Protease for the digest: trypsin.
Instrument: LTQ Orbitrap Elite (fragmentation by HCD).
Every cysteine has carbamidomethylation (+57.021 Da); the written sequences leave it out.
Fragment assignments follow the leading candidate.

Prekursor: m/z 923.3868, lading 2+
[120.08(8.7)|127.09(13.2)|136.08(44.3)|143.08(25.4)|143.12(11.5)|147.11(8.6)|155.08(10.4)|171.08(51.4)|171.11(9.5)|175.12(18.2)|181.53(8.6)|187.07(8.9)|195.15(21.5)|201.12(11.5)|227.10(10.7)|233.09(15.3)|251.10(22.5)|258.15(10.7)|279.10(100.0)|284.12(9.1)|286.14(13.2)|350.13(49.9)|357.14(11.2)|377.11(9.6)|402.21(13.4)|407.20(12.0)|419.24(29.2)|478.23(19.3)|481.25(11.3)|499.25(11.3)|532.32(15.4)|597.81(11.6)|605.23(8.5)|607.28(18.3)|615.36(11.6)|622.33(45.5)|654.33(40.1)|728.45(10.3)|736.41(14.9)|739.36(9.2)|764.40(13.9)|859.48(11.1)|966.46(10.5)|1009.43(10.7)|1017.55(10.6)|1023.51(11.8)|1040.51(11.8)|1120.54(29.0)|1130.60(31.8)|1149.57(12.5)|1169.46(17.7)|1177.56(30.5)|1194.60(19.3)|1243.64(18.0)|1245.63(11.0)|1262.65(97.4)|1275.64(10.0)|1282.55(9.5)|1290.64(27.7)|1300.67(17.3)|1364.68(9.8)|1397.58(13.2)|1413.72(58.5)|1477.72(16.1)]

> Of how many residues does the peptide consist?
Length: 15 residues.

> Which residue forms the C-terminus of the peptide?
The residue is lysine (K).

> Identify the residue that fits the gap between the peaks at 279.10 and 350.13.
The observed gap, 71.03, agrees with the residue mass of alanine (A), 71.04.

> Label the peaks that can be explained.
y1 147.11
y3 407.20
y4 478.23
y5 607.28
y8 1009.43
y9 1169.46
y10 1282.55
y11 1397.58
b2 279.10
b3 350.13
y2-H2O 258.15
a2 251.10
int DAV 286.14
int CDT 377.11
Imm-Y 136.08

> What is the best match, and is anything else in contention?
1) YDAVDICDTWEAMEK 99%

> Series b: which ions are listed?
b2 and b3.

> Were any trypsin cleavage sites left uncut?
No missed sites.